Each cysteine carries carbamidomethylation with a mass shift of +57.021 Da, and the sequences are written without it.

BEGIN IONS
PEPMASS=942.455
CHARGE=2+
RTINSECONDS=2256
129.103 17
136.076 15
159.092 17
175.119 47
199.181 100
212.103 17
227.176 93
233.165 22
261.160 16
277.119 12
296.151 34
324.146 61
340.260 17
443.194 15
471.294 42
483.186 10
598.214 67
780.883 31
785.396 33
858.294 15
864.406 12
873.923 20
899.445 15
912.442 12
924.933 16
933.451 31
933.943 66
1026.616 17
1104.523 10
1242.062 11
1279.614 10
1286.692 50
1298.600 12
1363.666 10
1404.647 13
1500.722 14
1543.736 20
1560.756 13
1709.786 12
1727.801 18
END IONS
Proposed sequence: HWHDMELQNLGAVVGR with a sodium ion in place of a proton (+21.982 Da) (unlocalised)
Estimated confidence: weak, 40%
Observed mass: 1882.895 Da
Labelled peaks: 175.119 = y1, 1026.616 = y10, 1286.692 = y12, 1560.756 = y14, 780.883 = y14(2+), 873.923 = y15(2+), 324.146 = b2, 598.214 = b4, 858.294 = b6, 1709.786 = b15, 1543.736 = y14-17, 443.194 = b3-18, 296.151 = a2, 933.451 = parent-18(2+), 933.943 = parent-17(2+), 159.092 = imm. W

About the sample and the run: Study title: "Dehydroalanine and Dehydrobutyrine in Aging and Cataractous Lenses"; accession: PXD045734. Taxonomy: Homo sapiens. Conditions of this sample: material: lens fiber cells; extract: urea-soluble fraction. The enzyme used for digestion was trypsin. The instrument was Q Exactive, and the fragmentation method was HCD.